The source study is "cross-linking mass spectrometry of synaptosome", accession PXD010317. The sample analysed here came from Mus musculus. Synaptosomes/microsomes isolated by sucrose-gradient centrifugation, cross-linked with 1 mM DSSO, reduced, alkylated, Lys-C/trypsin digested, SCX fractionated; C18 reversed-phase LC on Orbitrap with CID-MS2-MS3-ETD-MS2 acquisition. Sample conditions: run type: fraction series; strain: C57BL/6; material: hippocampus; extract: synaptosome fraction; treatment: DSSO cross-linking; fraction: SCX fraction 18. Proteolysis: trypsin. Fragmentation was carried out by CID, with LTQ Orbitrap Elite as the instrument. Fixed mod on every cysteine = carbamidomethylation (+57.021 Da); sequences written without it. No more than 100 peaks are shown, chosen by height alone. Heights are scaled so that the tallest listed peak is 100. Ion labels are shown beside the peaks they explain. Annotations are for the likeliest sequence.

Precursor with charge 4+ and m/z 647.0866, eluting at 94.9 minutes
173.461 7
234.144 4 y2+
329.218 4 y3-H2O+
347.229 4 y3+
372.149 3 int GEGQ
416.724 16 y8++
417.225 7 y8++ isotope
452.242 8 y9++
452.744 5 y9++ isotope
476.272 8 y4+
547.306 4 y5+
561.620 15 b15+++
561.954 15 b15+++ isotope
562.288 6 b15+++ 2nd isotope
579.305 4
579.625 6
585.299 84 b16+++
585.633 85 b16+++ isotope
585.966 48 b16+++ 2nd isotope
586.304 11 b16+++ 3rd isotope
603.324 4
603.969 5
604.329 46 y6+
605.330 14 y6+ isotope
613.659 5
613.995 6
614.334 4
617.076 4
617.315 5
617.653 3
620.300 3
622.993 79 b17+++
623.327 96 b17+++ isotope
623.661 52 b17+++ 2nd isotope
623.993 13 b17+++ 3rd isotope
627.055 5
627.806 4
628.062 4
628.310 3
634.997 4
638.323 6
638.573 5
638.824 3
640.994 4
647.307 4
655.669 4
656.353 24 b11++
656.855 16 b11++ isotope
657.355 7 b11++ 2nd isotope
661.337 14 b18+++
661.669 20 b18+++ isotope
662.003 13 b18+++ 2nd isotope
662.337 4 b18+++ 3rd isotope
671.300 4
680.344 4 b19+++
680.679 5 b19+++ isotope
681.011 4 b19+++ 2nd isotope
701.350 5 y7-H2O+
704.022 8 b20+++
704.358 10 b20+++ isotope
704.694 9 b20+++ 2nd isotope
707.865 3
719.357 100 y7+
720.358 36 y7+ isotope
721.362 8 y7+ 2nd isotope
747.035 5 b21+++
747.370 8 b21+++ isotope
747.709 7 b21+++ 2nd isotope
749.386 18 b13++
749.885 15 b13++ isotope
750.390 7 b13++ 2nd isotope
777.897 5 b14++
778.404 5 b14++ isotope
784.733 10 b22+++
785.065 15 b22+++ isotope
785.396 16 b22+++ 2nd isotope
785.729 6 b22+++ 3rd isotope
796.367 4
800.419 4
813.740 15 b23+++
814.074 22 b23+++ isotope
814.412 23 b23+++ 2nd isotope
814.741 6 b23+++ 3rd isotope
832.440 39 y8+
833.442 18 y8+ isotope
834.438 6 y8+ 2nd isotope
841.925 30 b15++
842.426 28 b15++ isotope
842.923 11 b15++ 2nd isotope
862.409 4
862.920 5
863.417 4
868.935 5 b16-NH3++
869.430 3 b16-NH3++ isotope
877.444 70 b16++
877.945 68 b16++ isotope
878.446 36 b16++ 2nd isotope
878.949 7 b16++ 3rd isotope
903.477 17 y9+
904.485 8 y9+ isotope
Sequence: REIDTLNERLAGEGQAIDGAELSK
Match confidence: very high
PTMs: none
Precursor mass error: +3.1 ppm
Matched intensity: 92%
Taxon: Mus musculus